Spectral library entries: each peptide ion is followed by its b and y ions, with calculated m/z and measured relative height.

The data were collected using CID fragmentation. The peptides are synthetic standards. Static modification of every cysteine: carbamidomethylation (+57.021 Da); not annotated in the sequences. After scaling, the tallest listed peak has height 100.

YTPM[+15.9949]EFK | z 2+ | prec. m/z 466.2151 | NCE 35
147.11	1	y1
265.12	40	b2
285.63	1	y4^2+
294.18	4	y2
334.16	35	y5^2+
362.17	1	b3
384.68	1	y6^2+
423.22	1	y3
509.21	1	b4
570.26	1	y4
638.25	2	b5
667.31	100	y5
768.36	2	y6
785.32	1	b6

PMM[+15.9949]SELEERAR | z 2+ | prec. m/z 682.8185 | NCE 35
229.10	3	b2
246.16	5	y2
376.14	10	b3
387.22	5	y6^2+
402.26	28	y3
463.17	5	b4
495.25	8	y8^2+
531.30	25	y4
560.24	8	b9^2+
592.21	16	b5
595.76	8	b10^2+
634.29	28	y10^2+
660.34	100	y5
705.29	6	b6
773.43	19	y6
834.34	16	b7
902.47	5	y7
963.38	10	b8
989.50	7	y8
1119.48	12	b9
1136.54	1	y9
1190.52	11	b10

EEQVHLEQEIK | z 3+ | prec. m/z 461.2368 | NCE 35
147.11	2	y1
195.12	5	y3^2+
259.09	2	b2
259.15	2	y4^2+
260.20	10	y2
380.22	9	y6^2+
387.15	1	b3
389.24	3	y3
433.21	3	b7^2+
486.22	1	b4
498.28	100	y8^2+
517.30	14	y4
561.76	3	b9^2+
562.31	71	y9^2+
618.30	3	b10^2+
623.28	1	b5
646.34	2	y5
736.36	1	b6
759.42	3	y6
865.41	1	b7
896.48	1	y7

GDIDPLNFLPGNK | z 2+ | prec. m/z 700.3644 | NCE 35
261.16	2	y2
286.14	3	b3
318.18	3	y3
338.19	1	y6^2+
395.22	1	y7^2+
401.17	14	b4
415.23	100	y4
498.22	2	b5
500.28	17	y9^2+
528.31	17	y5
557.80	9	y10^2+
611.30	9	b6
614.34	10	y11^2+
671.85	4	y12^2+
675.38	13	y6
725.35	8	b7
789.43	12	y7
872.41	15	b8
902.51	4	y8
985.50	83	b9
999.56	59	y9
1082.55	3	b10
1114.59	12	y10
1139.57	1	b11
1227.67	1	y11
1253.62	8	b12

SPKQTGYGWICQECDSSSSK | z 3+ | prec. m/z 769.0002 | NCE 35
221.13	1	b4^2+
234.14	3	y2
248.12	1	y5^2+
300.16	1	b6^2+
313.19	3	b3
321.18	8	y3
381.69	1	b7^2+
385.65	3	y7^2+
408.21	12	y4
410.20	2	b8^2+
441.25	6	b4
450.17	5	y8^2+
495.24	30	y5
503.24	40	b9^2+
514.20	9	y9^2+
542.29	13	b5
559.79	29	b10^2+
594.22	79	y10^2+
599.31	6	b6
610.27	17	y6
639.80	24	b11^2+
650.76	31	y11^2+
703.83	37	b12^2+
743.80	15	y12^2+
762.38	9	b7
770.30	1	y7
772.31	1	y13^2+
819.40	21	b8
848.37	12	b14^2+
853.84	5	y14^2+
882.35	11	y15^2+
899.34	52	y8
905.88	15	b15^2+
932.88	9	y16^2+
949.40	12	b16^2+
992.91	10	b17^2+
996.91	2	y17^2+
1005.48	48	b9
1027.40	45	y9
1036.43	15	b18^2+
1060.95	3	y18^2+
1079.94	5	b19^2+
1109.48	1	y19^2+
1118.56	40	b10
1187.43	100	y10
1278.59	6	b11
1300.51	23	y11
1406.65	1	b12
1535.69	1	b13
1543.62	1	y13

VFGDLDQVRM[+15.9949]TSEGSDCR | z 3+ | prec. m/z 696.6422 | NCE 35
247.14	6	b2
269.11	1	y4^2+
297.62	1	y5^2+
304.17	2	b3
335.15	14	y2
362.14	1	y6^2+
405.66	2	y7^2+
419.19	3	b4
450.18	4	y3
456.18	1	y8^2+
515.77	3	b9^2+
529.70	2	y9^2+
532.28	3	b5
537.21	4	y4
589.29	5	b10^2+
594.23	13	y5
607.75	17	y10^2+
639.81	15	b11^2+
647.30	4	b6
657.28	7	y11^2+
683.33	5	b12^2+
721.31	7	y12^2+
723.27	11	y6
747.85	8	b13^2+
775.36	2	b7
776.36	6	b14^2+
778.83	16	y13^2+
810.30	5	y7
819.88	3	b15^2+
835.37	11	y14^2+
874.43	4	b8
877.39	6	b16^2+
892.88	3	y15^2+
911.35	2	y8
921.39	100	y16^2+
957.40	1	b17^2+
994.93	16	y17^2+
1030.53	4	b9
1058.39	1	y9
1177.57	1	b10
1214.49	1	y10
1365.65	1	b12
1494.69	1	b13
1638.74	1	b15

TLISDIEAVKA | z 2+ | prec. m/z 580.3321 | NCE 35
215.14	29	b2
218.15	43	y2
259.15	1	y5^2+
317.22	3	y3
328.22	13	b3
388.26	6	y4
415.26	3	b4
473.27	19	y9^2+
517.30	7	y5
530.28	5	b5
535.81	22	b10^2+
630.38	5	y6
643.37	5	b6
745.41	9	y7
772.41	5	b7
832.44	53	y8
843.45	7	b8
942.51	100	b9
945.53	87	y9
1058.61	1	y10
1070.61	1	b10

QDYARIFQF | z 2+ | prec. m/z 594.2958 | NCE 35
166.09	1	y1
244.09	7	b2
294.14	14	y2
374.19	1	b6^2+
391.22	2	y6^2+
407.16	6	b3
441.21	14	y3
447.73	4	b7^2+
472.75	2	y7^2+
478.19	4	b4
511.76	100	b8^2+
530.27	1	y8^2+
554.30	7	y4
634.29	4	b5
710.40	10	y5
747.38	13	b6
781.44	11	y6
894.45	28	b7
944.50	15	y7
1022.51	10	b8
1059.53	1	y8

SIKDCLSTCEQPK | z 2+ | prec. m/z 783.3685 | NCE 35
244.17	10	y2
329.22	4	b3
359.18	2	b6^2+
372.22	1	y3
402.70	3	b7^2+
444.25	14	b4
481.73	2	y8^2+
501.27	5	y4
561.75	3	y9^2+
604.28	8	b5
619.26	9	y10^2+
661.30	10	y5
661.79	10	b11^2+
683.31	100	y11^2+
710.32	1	b12^2+
717.36	9	b6
762.35	27	y6
804.39	28	b7
849.38	34	y7
905.44	6	b8
962.46	13	y8
1065.47	3	b9
1122.49	23	y9
1194.51	13	b10
1237.52	46	y10
1322.57	26	b11
1365.61	7	y11

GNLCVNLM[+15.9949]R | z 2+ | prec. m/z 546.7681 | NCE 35
172.07	12	b2
175.12	7	y1
275.14	1	y4^2+
285.16	24	b3
322.15	24	y2
404.69	9	y6^2+
435.24	25	y3
445.19	20	b4
461.24	100	y7^2+
518.26	6	y8^2+
648.35	69	y5
658.30	8	b6
771.38	8	b7
808.38	92	y6
918.42	7	b8
921.46	13	y7